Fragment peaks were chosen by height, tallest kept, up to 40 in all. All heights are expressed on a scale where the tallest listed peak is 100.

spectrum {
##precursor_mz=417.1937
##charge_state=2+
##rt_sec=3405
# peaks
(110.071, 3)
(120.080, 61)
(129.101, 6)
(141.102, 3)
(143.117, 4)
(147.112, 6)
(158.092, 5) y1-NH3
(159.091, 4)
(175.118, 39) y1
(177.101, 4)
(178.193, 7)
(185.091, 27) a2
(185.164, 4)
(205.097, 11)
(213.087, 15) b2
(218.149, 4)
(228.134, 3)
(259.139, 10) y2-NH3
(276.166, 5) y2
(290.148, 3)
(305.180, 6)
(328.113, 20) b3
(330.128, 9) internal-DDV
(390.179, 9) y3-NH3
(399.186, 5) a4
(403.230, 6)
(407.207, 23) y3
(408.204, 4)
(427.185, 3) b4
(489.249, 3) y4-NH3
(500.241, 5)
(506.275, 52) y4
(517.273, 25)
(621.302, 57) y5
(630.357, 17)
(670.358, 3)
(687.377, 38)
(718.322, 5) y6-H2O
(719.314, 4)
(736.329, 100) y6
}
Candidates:
1) PDDVMTR (prob. 0.99)
Modified residues: none
Molecular formula: C33H56N10O13S
Mass error: -2.5 ppm
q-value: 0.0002
Source protein: GTP:AMP phosphotransferase AK3, mitochondrial (AK3, Q9UIJ7)
Position in protein: 67-73

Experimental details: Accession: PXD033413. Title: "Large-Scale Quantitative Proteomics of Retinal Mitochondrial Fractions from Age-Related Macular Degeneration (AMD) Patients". The origin of the sample is Homo sapiens. Sample details: material: retinal pigment epithelium, organelle-enriched fraction; clinical group: early AMD (Minnesota Grading System stage 2). Protein cleavage by trypsin. Instrument: Orbitrap Fusion Lumos.